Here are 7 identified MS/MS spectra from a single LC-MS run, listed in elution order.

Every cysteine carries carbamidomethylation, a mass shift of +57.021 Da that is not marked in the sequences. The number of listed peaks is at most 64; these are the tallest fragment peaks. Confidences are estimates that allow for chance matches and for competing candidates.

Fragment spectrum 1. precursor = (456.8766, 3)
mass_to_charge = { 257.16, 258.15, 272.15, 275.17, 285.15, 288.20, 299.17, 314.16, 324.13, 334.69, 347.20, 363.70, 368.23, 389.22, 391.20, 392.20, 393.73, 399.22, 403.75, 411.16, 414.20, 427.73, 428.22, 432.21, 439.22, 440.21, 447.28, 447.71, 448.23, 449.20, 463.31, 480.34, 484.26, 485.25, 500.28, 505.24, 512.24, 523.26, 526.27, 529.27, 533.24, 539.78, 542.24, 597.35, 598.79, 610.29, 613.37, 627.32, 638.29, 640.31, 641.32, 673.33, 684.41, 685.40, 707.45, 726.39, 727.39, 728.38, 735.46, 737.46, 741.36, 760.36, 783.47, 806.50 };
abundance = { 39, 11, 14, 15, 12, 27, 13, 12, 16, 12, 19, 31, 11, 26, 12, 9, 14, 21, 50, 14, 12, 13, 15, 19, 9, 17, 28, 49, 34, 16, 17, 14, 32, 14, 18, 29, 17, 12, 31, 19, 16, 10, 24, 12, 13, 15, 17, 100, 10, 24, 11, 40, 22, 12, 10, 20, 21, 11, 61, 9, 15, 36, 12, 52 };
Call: DGLDAHSPANTDR (prob. 0.90)
Formula: C54H85N19O23
Error: +1.0 ppm
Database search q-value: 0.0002
Interpreted peaks:
258.15 a3
391.20 y3
440.21 y8-H2O²⁺
505.24 y4
533.24 y10-H2O²⁺
542.24 y10²⁺
598.79 y11²⁺
673.33 y6
760.36 y7
Looks chimeric with: ARAETVTGASYSR, charge 3, m/z 456.90; its peaks: b4 428.22, y4 512.24, b5 529.27, y6 640.31, y7 741.36

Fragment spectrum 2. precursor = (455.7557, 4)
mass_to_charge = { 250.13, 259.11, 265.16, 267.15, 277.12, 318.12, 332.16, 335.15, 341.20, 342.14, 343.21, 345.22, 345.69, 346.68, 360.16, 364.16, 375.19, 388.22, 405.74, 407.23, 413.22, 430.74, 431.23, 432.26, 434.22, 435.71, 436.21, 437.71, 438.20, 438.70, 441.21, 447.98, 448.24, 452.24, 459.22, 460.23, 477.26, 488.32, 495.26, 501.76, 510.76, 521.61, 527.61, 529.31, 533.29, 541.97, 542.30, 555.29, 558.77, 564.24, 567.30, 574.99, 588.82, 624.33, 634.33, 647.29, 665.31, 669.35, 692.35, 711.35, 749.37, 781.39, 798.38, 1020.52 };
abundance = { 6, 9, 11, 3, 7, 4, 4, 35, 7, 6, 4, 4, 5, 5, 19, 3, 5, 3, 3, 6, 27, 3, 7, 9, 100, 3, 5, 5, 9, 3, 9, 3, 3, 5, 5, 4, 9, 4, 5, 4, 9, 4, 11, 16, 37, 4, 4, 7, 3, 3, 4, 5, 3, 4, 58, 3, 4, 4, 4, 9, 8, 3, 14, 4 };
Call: PVTLRPAKPSDEPSLGR (prob. 0.90)
Formula: C79H134N24O25
Error: -0.8 ppm
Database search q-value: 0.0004
Protein: Acetyltransferase, GNAT family (MXAN_2367, Q1D9T6)
Species: Myxococcus xanthus
Interpreted peaks:
265.16 y5²⁺
345.22 y3
388.22 b11³⁺
432.26 y4
529.31 y5
541.97 y15³⁺
542.30 y15³⁺ iso1
574.99 y16³⁺
Looks chimeric with: NKPHVNIGTIGHVDHGK, charge 4, m/z 456.50; its peaks: y3 341.20, b4 477.26, y5 555.29, y6 692.35, y7 749.37, y10 1020.52

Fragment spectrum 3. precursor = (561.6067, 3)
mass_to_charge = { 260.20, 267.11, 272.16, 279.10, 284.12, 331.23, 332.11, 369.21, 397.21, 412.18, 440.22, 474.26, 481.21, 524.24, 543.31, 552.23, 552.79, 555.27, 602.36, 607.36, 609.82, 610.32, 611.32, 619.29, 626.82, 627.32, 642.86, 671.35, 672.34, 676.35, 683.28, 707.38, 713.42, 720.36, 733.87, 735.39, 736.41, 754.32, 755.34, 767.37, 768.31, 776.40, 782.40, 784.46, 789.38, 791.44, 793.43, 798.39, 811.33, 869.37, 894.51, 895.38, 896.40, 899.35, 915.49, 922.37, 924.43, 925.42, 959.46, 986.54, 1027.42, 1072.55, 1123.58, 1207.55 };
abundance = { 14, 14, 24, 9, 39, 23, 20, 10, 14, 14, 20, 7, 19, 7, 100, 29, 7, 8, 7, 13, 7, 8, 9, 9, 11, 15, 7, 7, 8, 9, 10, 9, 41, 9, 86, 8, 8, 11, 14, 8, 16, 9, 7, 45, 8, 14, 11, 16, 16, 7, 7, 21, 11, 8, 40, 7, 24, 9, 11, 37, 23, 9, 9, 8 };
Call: SEDVEHAMAGLPDALK (prob. 0.99)
Formula: C71H115N19O26S
Error: +0.1 ppm
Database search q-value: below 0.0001
Protein: Serine/threonine protein kinase (MXAN_4479, Q1D3X5)
Species: Myxococcus xanthus
Interpreted peaks:
260.20 y2
267.11 int EH
272.16 y5²⁺
284.12 int PDA
331.23 y3
332.11 b3
397.21 int LPDA
481.21 int DVEH
543.31 y5
619.29 b12²⁺
626.82 y12²⁺
627.32 y12²⁺ iso1
676.35 y13²⁺
713.42 y7
733.87 y14²⁺
768.31 b7
784.46 y8
789.38 y15-H2O²⁺
798.39 y15²⁺
899.35 b8
915.49 y9
986.54 y10
1027.42 b10
1123.58 y11

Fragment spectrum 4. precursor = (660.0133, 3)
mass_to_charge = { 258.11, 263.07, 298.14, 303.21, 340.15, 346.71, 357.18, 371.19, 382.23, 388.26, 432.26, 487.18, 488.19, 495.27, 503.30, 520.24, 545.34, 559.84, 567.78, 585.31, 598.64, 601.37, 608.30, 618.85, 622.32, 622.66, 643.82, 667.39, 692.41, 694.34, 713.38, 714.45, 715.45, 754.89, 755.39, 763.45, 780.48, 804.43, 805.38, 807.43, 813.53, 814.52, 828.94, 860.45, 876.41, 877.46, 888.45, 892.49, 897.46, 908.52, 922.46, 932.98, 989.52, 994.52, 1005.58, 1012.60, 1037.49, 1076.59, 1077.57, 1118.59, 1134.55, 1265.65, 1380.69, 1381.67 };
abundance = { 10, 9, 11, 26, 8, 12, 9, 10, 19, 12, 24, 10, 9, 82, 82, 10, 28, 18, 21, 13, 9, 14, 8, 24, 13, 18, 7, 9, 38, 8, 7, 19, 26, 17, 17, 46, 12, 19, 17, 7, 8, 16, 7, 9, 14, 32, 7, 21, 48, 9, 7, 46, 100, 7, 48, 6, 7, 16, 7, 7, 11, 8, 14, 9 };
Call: IAGEVKDFEPEAFIEKR (prob. 0.99)
Formula: C90H140N22O28
Error: -1.3 ppm
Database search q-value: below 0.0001
Interpreted peaks:
258.11 int AGE
298.14 int PEA
303.21 y2
346.71 y5²⁺
357.18 int AGEV
371.19 b4
382.23 y6²⁺
432.26 y3
495.27 y8²⁺
520.24 int KDFE
545.34 y4
598.64 y15³⁺
608.30 b11²⁺
622.32 y16³⁺
622.66 y16³⁺ iso1
643.82 b12²⁺
692.41 y5
754.89 y12²⁺
755.39 y12²⁺ iso1
763.45 y6
804.43 y13²⁺
860.45 b8
888.45 y15-H2O²⁺
892.49 y7
897.46 y15²⁺
932.98 y16²⁺
989.52 p²⁺
1118.59 y9
1265.65 y10
1380.69 y11

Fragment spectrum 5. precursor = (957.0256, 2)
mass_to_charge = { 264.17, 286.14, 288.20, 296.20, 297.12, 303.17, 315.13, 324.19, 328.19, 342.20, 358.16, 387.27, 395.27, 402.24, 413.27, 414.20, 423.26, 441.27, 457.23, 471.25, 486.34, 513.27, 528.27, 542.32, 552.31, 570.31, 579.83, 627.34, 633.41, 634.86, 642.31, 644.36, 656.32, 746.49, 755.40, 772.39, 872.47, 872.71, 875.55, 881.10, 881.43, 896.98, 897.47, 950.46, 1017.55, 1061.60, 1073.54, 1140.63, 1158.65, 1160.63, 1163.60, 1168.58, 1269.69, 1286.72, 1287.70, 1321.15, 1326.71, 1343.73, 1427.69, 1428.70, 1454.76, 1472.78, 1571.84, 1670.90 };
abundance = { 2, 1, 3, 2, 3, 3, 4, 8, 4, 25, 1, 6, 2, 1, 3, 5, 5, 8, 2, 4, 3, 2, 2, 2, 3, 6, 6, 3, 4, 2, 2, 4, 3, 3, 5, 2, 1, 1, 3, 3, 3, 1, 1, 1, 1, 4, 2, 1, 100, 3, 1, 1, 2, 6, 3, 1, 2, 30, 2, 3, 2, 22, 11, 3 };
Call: EIVVEGQPGEELFVVIR (prob. 0.99)
Formula: C87H141N21O27
Error: +3.2 ppm
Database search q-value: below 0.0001
Interpreted peaks:
286.14 int VEG
288.20 y2
297.12 int EGQ-H2O
315.13 int EGQ
324.19 b3-H2O
328.19 int VVE
342.20 b3
387.27 y3
413.27 a4
414.20 int VEGQ
423.26 b4-H2O
441.27 b4
486.34 y4
542.32 a5
552.31 b5-H2O
570.31 b5
579.83 y10²⁺
627.34 b6
633.41 y5
634.86 y11-H2O²⁺
746.49 y6
755.40 b7
1061.60 y9
1140.63 y10-H2O
1158.65 y10
1269.69 y11-NH3
1286.72 y11
1326.71 y12-NH3
1343.73 y12
1427.69 b13
1428.70 b13 iso1
1454.76 y13-H2O
1472.78 y13
1571.84 y14
1670.90 y15

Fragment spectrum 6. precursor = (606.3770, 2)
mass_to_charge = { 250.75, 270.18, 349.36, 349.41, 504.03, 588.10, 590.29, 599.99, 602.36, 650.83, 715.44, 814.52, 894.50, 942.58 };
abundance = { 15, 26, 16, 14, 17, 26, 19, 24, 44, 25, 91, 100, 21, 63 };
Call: GLVQVLTNLVR (prob. 0.90)
Formula: C54H98N16O15
Error: -0.3 ppm
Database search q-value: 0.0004
Interpreted peaks:
270.18 b3
602.36 y5
715.44 y6
814.52 y7
942.58 y8

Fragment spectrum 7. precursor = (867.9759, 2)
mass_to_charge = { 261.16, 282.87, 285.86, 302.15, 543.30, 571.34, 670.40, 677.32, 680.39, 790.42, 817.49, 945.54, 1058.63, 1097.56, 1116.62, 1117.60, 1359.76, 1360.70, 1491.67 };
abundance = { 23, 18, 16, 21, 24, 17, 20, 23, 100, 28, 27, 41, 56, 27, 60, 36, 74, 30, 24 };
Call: LFDPGFLQFVVLDPK (prob. 0.90)
Formula: C86H127N17O21
Error: -1.2 ppm
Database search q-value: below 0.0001
Interpreted peaks:
261.16 b2
543.30 int PGFLQ
571.34 y5
677.32 b6
680.39 y12²⁺
790.42 b7
817.49 y7
945.54 y8
1058.63 y9
1359.76 y12

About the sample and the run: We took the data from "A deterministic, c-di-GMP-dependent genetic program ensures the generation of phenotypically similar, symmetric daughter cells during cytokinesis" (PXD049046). The sample was prepared from Myxococcus xanthus. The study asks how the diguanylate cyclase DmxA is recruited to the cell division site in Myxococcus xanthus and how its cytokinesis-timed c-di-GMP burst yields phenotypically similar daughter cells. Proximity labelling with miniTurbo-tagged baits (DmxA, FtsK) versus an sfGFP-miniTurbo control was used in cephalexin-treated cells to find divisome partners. Recorded for this sample: material: cells; treatment: biotin 100 µM and cephalexin 35 µg/ml; time: 4 h; medium: 1% CTT liquid medium; extract: streptavidin enrichment of biotinylated proteins, on-bead tryptic digest. Cleavage enzyme: trypsin. Recorded with HCD fragmentation (instrument: Orbitrap Exploris 480).